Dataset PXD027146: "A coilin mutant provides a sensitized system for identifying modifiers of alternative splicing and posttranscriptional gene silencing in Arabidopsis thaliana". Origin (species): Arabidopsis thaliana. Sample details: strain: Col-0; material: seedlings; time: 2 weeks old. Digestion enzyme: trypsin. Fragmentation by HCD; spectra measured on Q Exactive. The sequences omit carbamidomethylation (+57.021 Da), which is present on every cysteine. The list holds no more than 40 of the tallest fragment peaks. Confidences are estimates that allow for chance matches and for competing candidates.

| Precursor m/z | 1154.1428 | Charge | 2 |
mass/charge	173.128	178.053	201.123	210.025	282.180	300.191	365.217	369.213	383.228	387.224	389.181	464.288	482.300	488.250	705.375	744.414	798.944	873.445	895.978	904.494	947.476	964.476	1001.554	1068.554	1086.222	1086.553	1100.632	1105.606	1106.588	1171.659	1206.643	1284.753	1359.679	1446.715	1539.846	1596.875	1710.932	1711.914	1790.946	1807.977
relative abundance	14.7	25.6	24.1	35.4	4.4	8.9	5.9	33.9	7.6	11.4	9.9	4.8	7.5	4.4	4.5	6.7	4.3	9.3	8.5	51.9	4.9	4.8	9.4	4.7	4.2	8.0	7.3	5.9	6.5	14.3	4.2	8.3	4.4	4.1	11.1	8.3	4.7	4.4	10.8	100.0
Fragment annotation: 744.414: y7, 873.445: y8, 1001.554: y9, 1100.632: y10, 1171.659: y11, 1284.753: y12, 1539.846: y15, 1596.875: y16, 798.944: y16++, 1710.932: y17, 1807.977: y18, 904.494: y18++, 201.123: b2, 300.191: b3, 387.224: b4, 1790.946: y18-NH3, 895.978: y18-NH3++, 282.180: b3-H2O, 369.213: b4-H2O, 482.300: b5-H2O, 173.128: a2
First choice: TVVSIPNGPSALAVKEAAWGLAR
Probability: 99%
Molecular formula: C104H171N29O30
Matched intensity: 70%
Backbone bonds with an ion: 13 of 22
Precursor neutral mass: 2306.271 Da
Order not fixed by the main ion series: T1-V2, P9-A11, A17-R23